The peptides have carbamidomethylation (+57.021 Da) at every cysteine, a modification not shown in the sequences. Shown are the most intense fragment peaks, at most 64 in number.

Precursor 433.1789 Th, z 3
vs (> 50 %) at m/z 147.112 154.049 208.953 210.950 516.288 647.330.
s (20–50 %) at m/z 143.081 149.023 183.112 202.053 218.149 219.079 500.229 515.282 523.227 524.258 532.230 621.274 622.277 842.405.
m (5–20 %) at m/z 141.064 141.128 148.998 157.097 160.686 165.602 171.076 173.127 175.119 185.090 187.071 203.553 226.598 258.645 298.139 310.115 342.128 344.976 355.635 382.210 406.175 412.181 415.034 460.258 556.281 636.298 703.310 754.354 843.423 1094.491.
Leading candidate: SM[+15.9949]GDHTEM[+15.9949]MVK (possible, 55%) / SM[+15.9949]GDHTEMM[+15.9949]VK (unlikely, 35%)
Positional isomers that this scan does not fully resolve.
Peak annotations, assuming the first:
147.112 → y(1)
532.230 → y(9)^2
523.227 → y(9)-H2O^2
524.258 → y(4)
500.229 → y(9)-CH4SO^2
754.354 → y(6)
171.076 → b(2)-CH4SO
460.258 → y(4)-CH4SO

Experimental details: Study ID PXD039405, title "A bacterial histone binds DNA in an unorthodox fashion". Sample conditions: organism: Bdellovibrio bacteriovorus; material: cells; extract: whole cell extract; method: Q Exactive, HCD, 120 min gradient. Digestion of the proteins employed trypsin. Fragmentation used: HCD.